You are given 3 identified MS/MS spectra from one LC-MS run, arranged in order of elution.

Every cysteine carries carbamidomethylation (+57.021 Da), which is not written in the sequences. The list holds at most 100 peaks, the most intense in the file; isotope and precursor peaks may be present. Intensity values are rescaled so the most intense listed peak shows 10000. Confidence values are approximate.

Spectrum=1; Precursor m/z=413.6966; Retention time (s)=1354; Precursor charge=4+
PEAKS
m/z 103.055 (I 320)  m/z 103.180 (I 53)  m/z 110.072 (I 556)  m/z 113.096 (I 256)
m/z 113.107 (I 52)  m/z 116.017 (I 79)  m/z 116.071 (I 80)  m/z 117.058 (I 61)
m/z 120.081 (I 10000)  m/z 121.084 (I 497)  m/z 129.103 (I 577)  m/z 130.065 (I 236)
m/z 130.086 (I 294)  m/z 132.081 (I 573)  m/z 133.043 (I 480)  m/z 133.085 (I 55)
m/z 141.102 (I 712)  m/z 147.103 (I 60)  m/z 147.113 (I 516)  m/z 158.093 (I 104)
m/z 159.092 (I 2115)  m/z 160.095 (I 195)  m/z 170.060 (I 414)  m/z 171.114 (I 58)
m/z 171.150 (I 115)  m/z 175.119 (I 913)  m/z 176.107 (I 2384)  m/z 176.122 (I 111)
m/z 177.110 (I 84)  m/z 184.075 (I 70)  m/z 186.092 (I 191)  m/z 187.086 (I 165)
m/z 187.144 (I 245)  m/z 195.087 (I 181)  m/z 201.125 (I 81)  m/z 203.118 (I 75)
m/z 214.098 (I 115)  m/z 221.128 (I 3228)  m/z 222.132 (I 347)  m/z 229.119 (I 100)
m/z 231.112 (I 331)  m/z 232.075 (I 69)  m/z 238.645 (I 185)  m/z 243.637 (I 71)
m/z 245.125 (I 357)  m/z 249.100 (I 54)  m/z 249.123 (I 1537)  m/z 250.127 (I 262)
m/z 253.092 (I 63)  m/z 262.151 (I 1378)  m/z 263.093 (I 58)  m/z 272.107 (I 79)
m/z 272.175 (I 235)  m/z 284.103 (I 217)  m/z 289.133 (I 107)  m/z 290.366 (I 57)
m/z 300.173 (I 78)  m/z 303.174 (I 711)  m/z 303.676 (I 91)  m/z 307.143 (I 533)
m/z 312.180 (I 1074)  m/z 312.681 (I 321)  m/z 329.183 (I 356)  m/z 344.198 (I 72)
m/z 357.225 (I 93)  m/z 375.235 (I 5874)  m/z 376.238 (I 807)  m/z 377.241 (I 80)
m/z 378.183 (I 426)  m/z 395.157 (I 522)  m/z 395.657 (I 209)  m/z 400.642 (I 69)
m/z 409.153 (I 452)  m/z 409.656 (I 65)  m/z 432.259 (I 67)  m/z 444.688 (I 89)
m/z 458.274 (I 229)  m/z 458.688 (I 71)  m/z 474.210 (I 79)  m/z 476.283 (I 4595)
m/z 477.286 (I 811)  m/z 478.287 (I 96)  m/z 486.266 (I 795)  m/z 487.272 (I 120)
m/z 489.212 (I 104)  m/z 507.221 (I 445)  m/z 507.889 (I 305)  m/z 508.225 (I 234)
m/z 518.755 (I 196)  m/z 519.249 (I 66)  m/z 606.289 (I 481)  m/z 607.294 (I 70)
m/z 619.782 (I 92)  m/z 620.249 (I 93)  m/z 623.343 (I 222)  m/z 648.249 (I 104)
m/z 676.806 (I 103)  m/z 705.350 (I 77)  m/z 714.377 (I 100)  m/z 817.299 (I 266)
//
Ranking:
* LWNSDHGHVVEACK (90%)
Formula: C71H106N22O22S; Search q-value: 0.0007
Interpreted peaks: 110.072 -> immonium H; 129.103 -> y1-H2O; 130.086 -> y1-NH3; 133.043 -> immonium C(cam); 147.113 -> y1; 159.092 -> immonium W; 160.095 -> immonium W isotope; 272.175 -> a2; 289.133 -> y2-H2O; 300.173 -> b2; 307.143 -> y2; 378.183 -> y3; 474.210 -> b8++; 489.212 -> y4-H2O; 507.221 -> y4; 508.225 -> y4 isotope; 518.755 -> y9++; 606.289 -> y5; 607.294 -> y5 isotope; 619.782 -> y11++; 676.806 -> y12++; 705.350 -> y6

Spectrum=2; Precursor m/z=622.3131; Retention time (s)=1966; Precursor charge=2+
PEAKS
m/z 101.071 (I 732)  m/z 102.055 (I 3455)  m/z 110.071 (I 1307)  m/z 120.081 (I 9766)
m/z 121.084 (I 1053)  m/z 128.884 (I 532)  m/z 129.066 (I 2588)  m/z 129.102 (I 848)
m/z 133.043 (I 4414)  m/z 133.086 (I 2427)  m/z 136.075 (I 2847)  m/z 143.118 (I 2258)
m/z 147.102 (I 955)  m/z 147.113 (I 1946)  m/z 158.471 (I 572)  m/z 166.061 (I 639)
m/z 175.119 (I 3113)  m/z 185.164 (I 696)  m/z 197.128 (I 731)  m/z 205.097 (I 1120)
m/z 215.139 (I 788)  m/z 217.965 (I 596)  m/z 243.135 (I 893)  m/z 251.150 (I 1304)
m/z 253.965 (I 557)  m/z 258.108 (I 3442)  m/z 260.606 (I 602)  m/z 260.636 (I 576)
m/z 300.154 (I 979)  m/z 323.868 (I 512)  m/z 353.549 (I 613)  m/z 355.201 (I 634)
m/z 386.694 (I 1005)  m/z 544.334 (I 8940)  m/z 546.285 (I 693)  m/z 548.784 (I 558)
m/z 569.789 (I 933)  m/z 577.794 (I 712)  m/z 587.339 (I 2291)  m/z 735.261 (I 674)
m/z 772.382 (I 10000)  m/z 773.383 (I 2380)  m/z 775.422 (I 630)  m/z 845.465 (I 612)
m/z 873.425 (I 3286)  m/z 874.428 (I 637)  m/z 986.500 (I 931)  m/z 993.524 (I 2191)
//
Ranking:
* AGELTPEELER (99%)
Formula: C52H86N14O21; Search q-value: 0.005
Interpreted peaks: 101.071 -> a2; 102.055 -> immonium E; 129.066 -> b2; 175.119 -> y1; 258.108 -> b3; 300.154 -> GEL internal; 386.694 -> y6++; 546.285 -> y4; 577.794 -> y10-H2O++; 772.382 -> y6; 773.383 -> y6 isotope; 873.425 -> y7; 874.428 -> y7 isotope; 986.500 -> y8

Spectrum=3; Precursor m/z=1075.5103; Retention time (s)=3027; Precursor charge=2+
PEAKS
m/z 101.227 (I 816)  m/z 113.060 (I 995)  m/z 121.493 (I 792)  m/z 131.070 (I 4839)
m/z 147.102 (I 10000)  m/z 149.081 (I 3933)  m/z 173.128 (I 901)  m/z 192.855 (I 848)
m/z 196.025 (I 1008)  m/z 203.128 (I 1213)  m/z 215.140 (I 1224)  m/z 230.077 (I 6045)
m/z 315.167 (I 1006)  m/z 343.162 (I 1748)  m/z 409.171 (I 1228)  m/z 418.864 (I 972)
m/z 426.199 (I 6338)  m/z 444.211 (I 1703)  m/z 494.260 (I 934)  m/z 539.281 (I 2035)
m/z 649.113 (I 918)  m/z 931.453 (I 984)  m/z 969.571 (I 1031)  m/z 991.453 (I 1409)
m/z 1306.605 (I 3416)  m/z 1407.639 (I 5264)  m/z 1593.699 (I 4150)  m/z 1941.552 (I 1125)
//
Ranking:
* DNLTLWTSDISEDAAEEIK (90%)
Formula: C92H144N22O37; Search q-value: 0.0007; Protein's organism: Oryza sativa
Interpreted peaks: 215.140 -> LT internal; 230.077 -> b2; 315.167 -> a3; 343.162 -> b3; 426.199 -> b4-H2O; 444.211 -> b4; 539.281 -> b5-H2O; 931.453 -> b8; 991.453 -> y9; 1306.605 -> y12; 1407.639 -> y13

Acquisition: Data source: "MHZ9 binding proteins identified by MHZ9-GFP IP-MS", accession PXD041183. The sample was sourced from Oryza sativa. Seedlings treated with ethylene, proteins extracted in NP-40 IP buffer, GFP-Trap bead immunoprecipitation, elution in SDS loading buffer; LC-MS/MS on a Q Exactive. Recorded for this sample: material: etiolated seedlings; treatment: ethylene; dose: 10 μL/L; time: 8 h ethylene, 2-day-old seedlings; extract: GFP-Trap immunoprecipitation. Proteolysis was carried out with trypsin. The measurements were made on Q Exactive.